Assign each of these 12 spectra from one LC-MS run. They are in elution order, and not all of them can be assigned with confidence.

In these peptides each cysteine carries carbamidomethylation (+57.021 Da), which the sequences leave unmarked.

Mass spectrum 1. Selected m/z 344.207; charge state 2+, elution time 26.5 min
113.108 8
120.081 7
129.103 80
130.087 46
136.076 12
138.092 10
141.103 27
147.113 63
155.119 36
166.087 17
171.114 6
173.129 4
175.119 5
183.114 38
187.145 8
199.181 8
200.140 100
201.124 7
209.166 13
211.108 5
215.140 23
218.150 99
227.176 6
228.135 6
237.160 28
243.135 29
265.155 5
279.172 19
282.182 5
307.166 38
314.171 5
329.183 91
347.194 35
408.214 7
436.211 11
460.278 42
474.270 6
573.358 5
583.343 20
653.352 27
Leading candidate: no confident match
Neutral mass: 686.399 Da

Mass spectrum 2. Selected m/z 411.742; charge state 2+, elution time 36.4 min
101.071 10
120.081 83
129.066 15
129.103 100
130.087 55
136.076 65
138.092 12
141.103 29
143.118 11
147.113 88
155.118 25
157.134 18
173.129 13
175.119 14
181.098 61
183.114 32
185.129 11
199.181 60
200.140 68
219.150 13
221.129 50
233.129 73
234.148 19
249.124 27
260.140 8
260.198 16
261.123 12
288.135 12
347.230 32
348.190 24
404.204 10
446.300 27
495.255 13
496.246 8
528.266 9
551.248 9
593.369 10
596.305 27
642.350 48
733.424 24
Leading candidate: AGTFVSLK (0.98)
Modified residues: none
Neutral mass: 821.469 Da
Fragment annotation: 147.113 [y_1], 260.198 [y_2], 347.230 [y_3], 446.300 [y_4], 593.369 [y_5], 129.066 [b_2], 129.103 [y_1-H2O], 130.087 [y_1-NH3], 733.424 [y_7-H2O], 101.071 [a_2], 348.190 [internal TFV], 120.081 [immonium F]

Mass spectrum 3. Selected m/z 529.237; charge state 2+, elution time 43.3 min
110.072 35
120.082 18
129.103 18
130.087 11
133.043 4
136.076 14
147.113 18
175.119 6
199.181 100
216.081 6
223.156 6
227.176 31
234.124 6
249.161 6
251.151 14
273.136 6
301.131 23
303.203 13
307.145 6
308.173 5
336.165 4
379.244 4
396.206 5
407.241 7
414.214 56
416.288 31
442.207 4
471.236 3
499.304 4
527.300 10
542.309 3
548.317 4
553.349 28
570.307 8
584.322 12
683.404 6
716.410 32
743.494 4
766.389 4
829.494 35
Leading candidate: unassigned
Neutral mass: 1056.459 Da
Seems to contain ions of: LIIYHLGVK/2 at m/z 528.34, with 147.113 [y_1], 227.176 [b_2], 303.203 [y_3], 416.288 [y_4], 553.349 [y_5], 716.410 [y_6], 829.494 [y_7]

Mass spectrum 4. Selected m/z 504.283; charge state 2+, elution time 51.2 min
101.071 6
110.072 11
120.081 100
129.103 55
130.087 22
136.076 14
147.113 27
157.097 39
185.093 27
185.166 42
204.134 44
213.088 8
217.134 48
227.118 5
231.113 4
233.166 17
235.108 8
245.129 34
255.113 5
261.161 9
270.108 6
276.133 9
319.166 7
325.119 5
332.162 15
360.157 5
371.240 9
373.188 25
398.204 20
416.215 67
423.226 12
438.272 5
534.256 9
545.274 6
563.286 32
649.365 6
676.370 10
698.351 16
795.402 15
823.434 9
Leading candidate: VIPFQFEK (0.80)
Neutral mass: 1006.551 Da
Fragment annotation: 147.113 [y_1], 423.226 [y_3], 698.351 [y_5], 795.402 [y_6], 398.204 [y_6++], 129.103 [y_1-H2O], 130.087 [y_1-NH3], 534.256 [y_4-NH3], 185.166 [a_2], 373.188 [internal PFQ], 101.071 [immonium Q], 120.081 [immonium F]
Probably co-isolated: SPFIFPDGK/2 at m/z 504.27, with 185.093 [b_2], 204.134 [y_2], 332.162 [b_3], 416.215 [y_4], 563.286 [y_5], 676.370 [y_6], 823.434 [y_7]

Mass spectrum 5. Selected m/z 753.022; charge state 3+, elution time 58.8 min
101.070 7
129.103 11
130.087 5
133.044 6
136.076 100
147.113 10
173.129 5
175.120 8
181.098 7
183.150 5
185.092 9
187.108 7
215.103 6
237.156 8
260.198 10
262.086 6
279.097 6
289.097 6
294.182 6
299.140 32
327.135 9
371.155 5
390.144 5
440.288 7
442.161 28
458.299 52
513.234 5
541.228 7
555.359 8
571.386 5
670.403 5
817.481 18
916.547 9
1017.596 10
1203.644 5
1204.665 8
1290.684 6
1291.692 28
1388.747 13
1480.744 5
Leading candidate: no reliable match
Neutral mass: 2256.044 Da

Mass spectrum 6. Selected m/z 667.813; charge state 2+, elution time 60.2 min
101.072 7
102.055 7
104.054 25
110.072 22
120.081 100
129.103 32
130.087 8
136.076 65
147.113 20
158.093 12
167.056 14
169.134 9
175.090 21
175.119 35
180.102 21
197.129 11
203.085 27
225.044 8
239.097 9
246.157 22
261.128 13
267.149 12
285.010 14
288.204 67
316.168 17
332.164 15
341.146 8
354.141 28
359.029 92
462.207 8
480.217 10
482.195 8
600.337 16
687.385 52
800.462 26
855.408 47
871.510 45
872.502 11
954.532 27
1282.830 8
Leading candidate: not identified
Neutral mass: 1333.611 Da

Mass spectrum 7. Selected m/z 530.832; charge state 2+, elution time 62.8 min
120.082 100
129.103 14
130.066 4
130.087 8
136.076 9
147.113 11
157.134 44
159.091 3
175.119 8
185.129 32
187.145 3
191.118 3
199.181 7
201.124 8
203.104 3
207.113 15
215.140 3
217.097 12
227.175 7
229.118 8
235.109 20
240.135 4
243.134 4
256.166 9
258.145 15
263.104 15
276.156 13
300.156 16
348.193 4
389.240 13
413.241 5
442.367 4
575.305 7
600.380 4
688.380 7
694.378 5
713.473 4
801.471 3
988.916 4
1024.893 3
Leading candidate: SFLILIAQR (0.50)
Neutral mass: 1059.649 Da
Fragment annotation: 175.119 [y_1], 600.380 [y_5], 713.473 [y_6], 235.109 [b_2], 348.193 [b_3], 217.097 [b_2-H2O], 207.113 [a_2], 120.082 [immonium F]

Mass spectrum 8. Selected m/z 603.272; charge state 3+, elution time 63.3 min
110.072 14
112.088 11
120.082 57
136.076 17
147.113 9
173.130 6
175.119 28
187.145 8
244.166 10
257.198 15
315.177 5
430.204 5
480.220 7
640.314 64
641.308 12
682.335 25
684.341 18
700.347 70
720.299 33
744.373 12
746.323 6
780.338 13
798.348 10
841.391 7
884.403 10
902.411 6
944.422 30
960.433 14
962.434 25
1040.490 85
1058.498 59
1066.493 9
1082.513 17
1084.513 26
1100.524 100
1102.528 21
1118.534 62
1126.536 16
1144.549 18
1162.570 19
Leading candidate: no reliable match
Neutral mass: 1806.794 Da

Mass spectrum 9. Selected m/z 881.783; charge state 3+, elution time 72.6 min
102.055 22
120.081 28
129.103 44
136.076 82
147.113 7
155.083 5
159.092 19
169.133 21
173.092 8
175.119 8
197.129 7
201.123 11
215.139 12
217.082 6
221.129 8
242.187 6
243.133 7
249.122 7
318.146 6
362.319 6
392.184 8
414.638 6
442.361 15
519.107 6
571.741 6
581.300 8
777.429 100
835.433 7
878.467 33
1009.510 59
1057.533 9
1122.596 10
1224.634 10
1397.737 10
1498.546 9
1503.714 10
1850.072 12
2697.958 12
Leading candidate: IKLSEDELEEYATIMTPVSTFAR (0.90)
Modified residues: none
Neutral mass: 2642.327 Da
Fragment annotation: 175.119 [y_1], 581.300 [y_5], 777.429 [y_7], 878.467 [y_8], 1009.510 [y_9], 1122.596 [y_10], 242.187 [b_2], 1057.533 [b_9], 169.133 [b_3-H2O++], 1503.714 [b_13-H2O], 173.092 [internal AT], 197.129 [internal PV], 201.123 [internal LS], 215.139 [internal TI], 217.082 [internal SE], 221.129 [internal TF-CO], 243.133 [internal EL], 249.122 [internal TF], 102.055 [immonium E], 120.081 [immonium F], 136.076 [immonium Y]

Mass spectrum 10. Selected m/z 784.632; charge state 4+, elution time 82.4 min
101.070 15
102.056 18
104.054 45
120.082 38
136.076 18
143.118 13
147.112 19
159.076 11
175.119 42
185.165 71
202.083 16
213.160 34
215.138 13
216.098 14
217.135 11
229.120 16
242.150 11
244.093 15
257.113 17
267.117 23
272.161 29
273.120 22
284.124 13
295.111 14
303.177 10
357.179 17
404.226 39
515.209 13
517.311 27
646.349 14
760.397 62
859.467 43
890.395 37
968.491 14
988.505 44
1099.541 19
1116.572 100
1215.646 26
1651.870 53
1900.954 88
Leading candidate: unknown
Neutral mass: 3134.499 Da

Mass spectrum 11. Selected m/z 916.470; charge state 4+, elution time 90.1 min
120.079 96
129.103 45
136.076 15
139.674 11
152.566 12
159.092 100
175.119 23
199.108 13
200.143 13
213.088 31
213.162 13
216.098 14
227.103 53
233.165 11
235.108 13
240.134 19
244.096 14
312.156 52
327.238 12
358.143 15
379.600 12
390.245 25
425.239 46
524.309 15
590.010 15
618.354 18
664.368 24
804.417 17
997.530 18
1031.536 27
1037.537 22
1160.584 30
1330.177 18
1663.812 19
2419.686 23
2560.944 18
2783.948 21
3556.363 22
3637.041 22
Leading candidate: EKPDVIVLPEMWNTSFIFENIENLADLDSKR (0.60)
Neutral mass: 3661.851 Da
Fragment annotation: 175.119 [y_1], 390.245 [y_3], 618.354 [y_5], 804.417 [y_7], 1031.536 [y_9], 1160.584 [y_10], 1663.812 [y_14], 240.134 [b_2-H2O], 227.103 [b_4-NH3++], 664.368 [b_6-H2O], 213.088 [internal PD], 216.098 [internal NT], 235.108 [internal SF], 312.156 [internal PDV], 358.143 [internal PEM], 425.239 [internal PDVI], 524.309 [internal PDVIV], 120.079 [immonium F], 159.092 [immonium W]

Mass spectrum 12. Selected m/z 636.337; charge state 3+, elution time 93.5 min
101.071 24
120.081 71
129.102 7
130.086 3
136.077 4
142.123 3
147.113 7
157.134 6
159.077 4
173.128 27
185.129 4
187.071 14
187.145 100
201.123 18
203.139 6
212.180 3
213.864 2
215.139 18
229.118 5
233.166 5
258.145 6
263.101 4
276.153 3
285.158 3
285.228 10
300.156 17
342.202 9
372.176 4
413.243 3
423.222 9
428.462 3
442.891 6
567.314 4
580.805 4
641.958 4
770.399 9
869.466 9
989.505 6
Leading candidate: unidentified
Neutral mass: 1905.989 Da

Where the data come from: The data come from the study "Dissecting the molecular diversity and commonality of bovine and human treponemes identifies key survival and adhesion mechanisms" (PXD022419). Sample conditions: material: cell pellet. The peptides come from proteins digested with trypsin. Note that the instrument was Q Exactive.